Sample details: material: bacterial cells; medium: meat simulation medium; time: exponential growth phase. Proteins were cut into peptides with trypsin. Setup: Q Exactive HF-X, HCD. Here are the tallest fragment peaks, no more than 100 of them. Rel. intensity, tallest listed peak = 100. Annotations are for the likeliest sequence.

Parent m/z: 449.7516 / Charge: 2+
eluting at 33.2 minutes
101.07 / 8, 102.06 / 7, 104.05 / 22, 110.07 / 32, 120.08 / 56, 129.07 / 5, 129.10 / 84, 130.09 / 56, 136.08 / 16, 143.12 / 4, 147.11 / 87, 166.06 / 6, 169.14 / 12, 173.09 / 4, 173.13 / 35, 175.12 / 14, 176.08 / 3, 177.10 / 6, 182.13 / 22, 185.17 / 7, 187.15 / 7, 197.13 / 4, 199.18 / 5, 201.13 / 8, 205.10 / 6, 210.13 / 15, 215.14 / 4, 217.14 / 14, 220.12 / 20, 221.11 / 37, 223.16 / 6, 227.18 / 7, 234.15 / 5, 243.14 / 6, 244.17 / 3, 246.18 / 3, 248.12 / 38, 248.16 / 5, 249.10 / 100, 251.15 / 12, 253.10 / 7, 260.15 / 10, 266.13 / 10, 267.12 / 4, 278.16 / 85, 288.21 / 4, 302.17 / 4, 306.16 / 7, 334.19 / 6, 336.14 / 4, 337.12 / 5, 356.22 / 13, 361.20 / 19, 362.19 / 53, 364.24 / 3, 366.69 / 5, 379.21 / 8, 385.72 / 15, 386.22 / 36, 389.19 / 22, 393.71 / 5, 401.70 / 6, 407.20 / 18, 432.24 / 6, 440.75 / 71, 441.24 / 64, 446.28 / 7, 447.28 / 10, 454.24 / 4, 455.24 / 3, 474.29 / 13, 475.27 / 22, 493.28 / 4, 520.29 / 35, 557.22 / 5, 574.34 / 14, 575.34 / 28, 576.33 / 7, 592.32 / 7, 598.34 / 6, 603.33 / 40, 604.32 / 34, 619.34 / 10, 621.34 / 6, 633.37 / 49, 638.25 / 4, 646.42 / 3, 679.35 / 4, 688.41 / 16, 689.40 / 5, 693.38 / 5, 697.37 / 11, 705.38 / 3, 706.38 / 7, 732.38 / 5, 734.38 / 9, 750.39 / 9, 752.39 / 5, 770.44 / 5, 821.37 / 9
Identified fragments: 147.11 [y1 +K], 278.16 [y2 +M], 407.20 [y3 +E], 520.29 [y4 +L], 633.37 [y5 +L], 770.44 [y6 +H], 385.72 [y6^2+], 266.13 [b2 +QH], 379.21 [b3 +L], 621.34 [b5 +LE], 752.39 [b6 +M], 129.10 [y1-18], 130.09 [y1-17], 260.15 [y2-18], 389.19 [y3-18], 248.12 [b2-18], 249.10 [b2-17], 361.20 [b3-18], 362.19 [b3-17], 474.29 [b4-18], 475.27 [b4-17], 603.33 [b5-18], 604.32 [b5-17], 302.17 [b5-18^2+], 734.38 [b6-18], 101.07 [a1], 440.75 [prec-18^2+], 441.24 [prec-17^2+], 199.18 [internal LL-28], 215.14 [internal LE-28], 223.16 [internal HL-28], 227.18 [internal LL], 243.14 [internal LE], 251.15 [internal HL], 356.22 [internal LLE], 364.24 [internal HLL], 493.28 [internal HLLE], 102.06 [imm. E], 104.05 [imm. M], 110.07 [imm. H]
Peptide call: QHLLEMK
Estimated probability: 0.99
Modifications: none
Calculated mass: 897.4742 Da
Mass error: +16.0 ppm
Intensity explained: 65%
Cleavages seen: 6 of 6
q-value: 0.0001
Protein: Toxic anion resistance protein (yaaN, A0A1D2LUV1)
Order not fixed by the main ion series: none